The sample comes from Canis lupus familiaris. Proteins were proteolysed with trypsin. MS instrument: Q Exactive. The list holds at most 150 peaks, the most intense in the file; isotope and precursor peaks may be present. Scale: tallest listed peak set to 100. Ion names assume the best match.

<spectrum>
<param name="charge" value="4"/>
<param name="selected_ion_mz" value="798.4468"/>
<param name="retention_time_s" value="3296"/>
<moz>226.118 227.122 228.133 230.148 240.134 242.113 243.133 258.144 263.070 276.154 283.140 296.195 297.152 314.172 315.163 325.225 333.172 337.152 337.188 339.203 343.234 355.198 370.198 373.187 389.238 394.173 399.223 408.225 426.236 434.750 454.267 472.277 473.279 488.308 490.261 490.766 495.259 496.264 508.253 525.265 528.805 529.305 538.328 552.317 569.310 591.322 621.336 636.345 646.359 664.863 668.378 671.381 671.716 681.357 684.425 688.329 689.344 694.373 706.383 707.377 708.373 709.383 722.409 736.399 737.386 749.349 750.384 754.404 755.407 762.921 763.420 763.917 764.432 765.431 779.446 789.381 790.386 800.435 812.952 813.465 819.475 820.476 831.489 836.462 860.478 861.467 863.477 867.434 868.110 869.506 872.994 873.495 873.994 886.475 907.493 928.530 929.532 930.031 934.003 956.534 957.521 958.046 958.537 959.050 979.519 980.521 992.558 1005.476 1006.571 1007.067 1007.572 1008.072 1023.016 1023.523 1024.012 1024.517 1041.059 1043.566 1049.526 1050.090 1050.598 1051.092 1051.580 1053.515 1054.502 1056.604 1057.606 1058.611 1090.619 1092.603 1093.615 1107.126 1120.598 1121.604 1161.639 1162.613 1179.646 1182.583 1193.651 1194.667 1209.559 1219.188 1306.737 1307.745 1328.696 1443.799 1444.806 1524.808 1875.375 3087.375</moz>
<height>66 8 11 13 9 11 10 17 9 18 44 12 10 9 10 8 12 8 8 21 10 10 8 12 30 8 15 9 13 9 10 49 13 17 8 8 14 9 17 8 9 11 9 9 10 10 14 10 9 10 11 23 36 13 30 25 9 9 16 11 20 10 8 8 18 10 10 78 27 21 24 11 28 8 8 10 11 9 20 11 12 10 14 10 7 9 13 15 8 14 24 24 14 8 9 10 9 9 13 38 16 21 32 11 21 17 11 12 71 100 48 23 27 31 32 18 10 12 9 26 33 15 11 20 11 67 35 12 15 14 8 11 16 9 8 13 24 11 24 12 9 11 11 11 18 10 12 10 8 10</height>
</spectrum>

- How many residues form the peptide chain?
  Peptide length = 29 residues.

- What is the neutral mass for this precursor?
  Using (m/z − 1.00728) × 4, the mass is 3189.758 Da.

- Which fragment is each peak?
  276.154 y2 +EK; 389.238 y3 +I; 488.308 y4 +V; 684.425 y6 +PV; 831.489 y7 +F; 1056.604 y9 +PQ; 528.805 y9²⁺; 1193.651 y10 +H; 1306.737 y11 +L; 1443.799 y12 +H; 722.409 y12²⁺; 872.994 y15²⁺ +STI; 958.046 y17²⁺ +GI; 1006.571 y18²⁺ +P; 671.381 y18³⁺; 1050.090 y19²⁺ +S; 1219.188 y22²⁺ +PQL; 230.148 b2 +TK; 343.234 b3 +L; 472.277 b4 +E; 754.404 b7 +PGQ; 426.236 b8²⁺ +P; 979.519 b9 +Q; 490.261 b9²⁺; 1092.603 b10 +L; 1179.646 b11 +S; 836.462 b23³⁺; 258.144 y2-H2O; 1041.059 y19-H2O²⁺; 325.225 b3-H2O; 454.267 b4-H2O; 228.133 b4-NH3²⁺; 736.399 b7-H2O; 737.386 b7-NH3; 1161.639 b11-H2O; 1162.613 b11-NH3; 934.003 b18-H2O²⁺; 242.113 internal-SPG; 283.140 internal-PGQ; 296.195 internal-PVV; 339.203 internal-PQL; 355.198 internal-LSPG; 373.187 internal-PQF; 508.253 internal-PGQPQ; 569.310 internal-PQFPV; 621.336 internal-PGQPQL; 668.378 internal-PQFPVV; 473.279 b4 isotope; 490.766 b9²⁺ isotope; 529.305 y9²⁺ isotope; 671.716 y18³⁺ isotope; 755.407 b7 isotope; 873.495 y15²⁺ isotope; 873.994 y15²⁺ 2nd isotope; 980.521 b9 isotope; 1007.067 y18²⁺ isotope; 1007.572 y18²⁺ 2nd isotope; 1008.072 y18²⁺ 3rd isotope; 1050.598 y19²⁺ isotope; 1051.092 y19²⁺ 2nd isotope; 1057.606 y9 isotope; 1058.611 y9 2nd isotope; 1093.615 b10 isotope; 1307.745 y11 isotope; 1444.806 y12 isotope

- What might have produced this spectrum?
  TKLEPGQPQLSPGISTIHLHPQFPVVIEK
Match probability: 99%

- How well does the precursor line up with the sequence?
  m/z calculated: 798.4460. Resulting error: +1.0 ppm.

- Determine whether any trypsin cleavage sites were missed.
  Cleavage was missed after K2, for a total of 1.

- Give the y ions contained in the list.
  y2, y3, y4, y6, y7, y9, y10, y11, y12, y15, y17, y18, y19 and y22.

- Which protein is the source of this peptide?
  Latent-transforming growth factor beta-binding protein 1 (LTBP1, A0A8P0SBA8), residues 805 to 833; the same sequence is also encoded elsewhere (other genes: 18).